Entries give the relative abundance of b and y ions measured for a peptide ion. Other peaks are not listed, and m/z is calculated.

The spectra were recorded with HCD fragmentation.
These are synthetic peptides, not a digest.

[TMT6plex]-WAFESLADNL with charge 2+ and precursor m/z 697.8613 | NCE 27
246.145 40 y2+
361.172 14 y3+
432.209 12 y4+
487.287 13 b2+
632.325 17 y6+
634.355 19 b3+
763.398 63 b4+
850.430 100 b5+
963.514 87 b6+
1034.551 56 b7+
1149.578 61 b8+

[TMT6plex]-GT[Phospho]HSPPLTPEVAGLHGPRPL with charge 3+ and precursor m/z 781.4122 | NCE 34
229.155 10 y2+
287.192 3 b1+
303.136 9 b3++
338.698 27 y6++
346.652 22 b4++
395.178 35 b5++
423.751 9 y8++
443.705 16 b6++
459.269 15 y9++
468.206 20 b2+
482.309 20 y4+
500.247 22 b7++
508.804 16 y10++
539.330 78 y5+
550.771 16 b8++
573.325 6 y11++
605.265 9 b3+
621.851 72 y12++
663.818 20 b10++
672.375 17 y13++
676.389 56 y6+
692.297 63 b4+
713.352 5 b11++
789.473 14 y7+
825.970 37 y16++
846.494 54 y8+
917.532 65 y9+
999.486 13 b7+
1016.600 26 y10+
1100.534 5 b8+
1145.643 11 y11+
1242.695 100 y12+
1343.743 15 y13+
1553.880 8 y15+

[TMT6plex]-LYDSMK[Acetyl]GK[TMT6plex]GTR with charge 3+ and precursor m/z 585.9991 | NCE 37
175.119 25 y1+
333.188 5 y3+
343.254 22 b1+
345.727 3 y4++
374.237 5 y5++
459.290 4 y6++
506.318 9 b2+
524.810 4 y7++
568.326 100 y8++
621.345 57 b3+
625.840 7 y9++
707.372 26 y10++
708.377 26 b4+
712.405 8 b8++
740.915 4 b9++
747.467 4 y5+
791.439 17 b10++
839.417 7 b5+
917.573 2 y6+
1009.523 2 b6+
1066.544 1 b7+
1135.646 1 y8+
1250.672 2 y9+
1413.736 1 y10+

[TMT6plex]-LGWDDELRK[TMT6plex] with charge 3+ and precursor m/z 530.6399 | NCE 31
266.692 2 y2++
323.234 89 y3++
343.254 8 b1+
376.276 16 y1+
387.755 89 y4++
400.276 3 b2+
445.269 100 y5++
502.782 2 y6++
586.355 6 b3+
595.822 2 y7++
607.822 5 b8++
624.333 19 y8++
701.382 54 b4+
816.409 56 b5+
945.452 42 b6+
1058.536 3 b7+

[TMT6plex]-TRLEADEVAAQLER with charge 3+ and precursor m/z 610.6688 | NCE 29
175.119 24 y1+
244.163 2 b2++
304.162 1 y2+
365.226 13 b4++
400.745 2 b5++
417.246 4 y3+
458.258 100 b6++
522.780 36 b7++
545.304 6 y4+
572.314 27 b8++
607.833 33 b9++
616.341 17 y5+
643.351 20 b10++
687.378 31 y6+
707.380 38 b11++
763.922 16 b12++
786.447 16 y7+
828.444 29 b13++
915.510 46 b6+
1030.516 2 y9+
1101.553 6 y10+

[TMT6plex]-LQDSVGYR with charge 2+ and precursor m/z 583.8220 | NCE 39
175.119 51 y1+
338.182 2 y2+
343.254 23 b1+
395.204 7 y3+
471.313 16 b2+
494.272 7 y4+
581.304 100 y5+
586.340 77 b3+
673.372 40 b4+
696.331 12 y6+
772.440 19 b5+
824.390 23 y7+
829.462 40 b6+

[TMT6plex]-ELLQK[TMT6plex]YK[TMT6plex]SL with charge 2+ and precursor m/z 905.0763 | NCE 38
359.213 100 b1+
472.297 77 b2+
535.852 11 b5++
548.860 8 y5++
576.392 38 y3+
585.381 52 b3+
612.889 13 y6++
617.384 8 b6++
669.431 17 y7++
713.440 36 b4+
725.974 29 y8++
739.455 45 y4+
796.013 59 b7++
839.529 26 b8++
1070.697 34 b5+
1096.713 33 y5+
1224.772 31 y6+
1233.761 20 b6+
1337.856 23 y7+
1450.940 15 y8+